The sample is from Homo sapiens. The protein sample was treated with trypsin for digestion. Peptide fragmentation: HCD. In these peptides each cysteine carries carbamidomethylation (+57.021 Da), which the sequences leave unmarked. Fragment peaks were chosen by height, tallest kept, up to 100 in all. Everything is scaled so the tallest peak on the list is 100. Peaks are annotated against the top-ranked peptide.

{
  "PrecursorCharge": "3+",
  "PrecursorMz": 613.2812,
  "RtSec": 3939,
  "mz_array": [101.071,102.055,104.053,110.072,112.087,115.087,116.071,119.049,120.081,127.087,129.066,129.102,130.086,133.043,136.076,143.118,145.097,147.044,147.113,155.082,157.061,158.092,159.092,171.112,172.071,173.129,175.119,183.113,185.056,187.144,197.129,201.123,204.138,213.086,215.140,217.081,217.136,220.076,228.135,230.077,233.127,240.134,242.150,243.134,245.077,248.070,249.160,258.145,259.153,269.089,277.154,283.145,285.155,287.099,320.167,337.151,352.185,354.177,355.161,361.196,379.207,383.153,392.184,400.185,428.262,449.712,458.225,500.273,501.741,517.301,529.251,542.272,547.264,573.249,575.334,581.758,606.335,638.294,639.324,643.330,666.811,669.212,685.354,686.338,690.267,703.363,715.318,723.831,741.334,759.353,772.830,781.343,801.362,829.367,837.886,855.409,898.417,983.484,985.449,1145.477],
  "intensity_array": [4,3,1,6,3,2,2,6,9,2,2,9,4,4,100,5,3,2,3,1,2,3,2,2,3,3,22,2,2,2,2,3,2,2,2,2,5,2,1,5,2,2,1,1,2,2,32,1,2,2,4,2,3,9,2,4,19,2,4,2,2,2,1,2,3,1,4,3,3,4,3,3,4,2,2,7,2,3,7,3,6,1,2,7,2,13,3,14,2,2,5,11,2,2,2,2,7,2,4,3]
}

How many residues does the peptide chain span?
15 residues in total.

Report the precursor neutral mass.
1836.822 Da, from (m/z − 1.00728) × 3.

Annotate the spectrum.
136.076: imm Y, 249.160: a(2), 175.119: y(1), 352.185: y(5)++, 723.831: y(12)++, 703.363: y(5), 781.343: y(13)++, 287.099: int. DNG, 898.417: y(7)-NH3, 686.338: y(5)-NH3, 581.758: y(9)++, 666.811: y(11)++, 230.077: int. DN, 143.118: int. GL-CO, 772.830: y(13)-NH3++, 458.225: y(7)++, 133.043: imm C(cam), 985.449: y(8)-NH3, 277.154: b(2), 517.301: y(3), 1145.477: y(9)-NH3, 102.055: imm E, 529.251: int. GEWR, 715.318: y(12)-NH3++, 285.155: int. NGL, 158.092: y(1)-NH3, 500.273: y(3)-NH3, 112.087: imm R-NH3, 172.071: int. NG, 501.741: y(8)++, 638.294: y(10)++, 213.086: int. PD, 171.112: int. GL, 259.153: y(3)++, 837.886: y(14)++, 801.362: y(6)-NH3, 400.185: int. LDNG, 248.070: int. CS, 159.092: imm W, 829.367: y(14)-NH3++, 685.354: y(5)-H2O, 220.076: int. CS-CO, 741.334: int. PDGEWR, 449.712: y(7)-NH3++, 392.184: b(3)

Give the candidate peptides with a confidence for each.
YLDNGLCSPDGEWRR
Estimated confidence: 99%
Other candidates: none in contention

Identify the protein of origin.
Alpha-L-iduronidase (IDUA, P35475), residues 475 to 489.

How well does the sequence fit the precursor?
The error is +0.2 ppm relative to the theoretical m/z of 613.2811.

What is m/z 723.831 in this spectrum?
m/z 723.831 is identified as y(12)++, representing the last 12 residues (NGLCSPDGEWRR), charge 2+.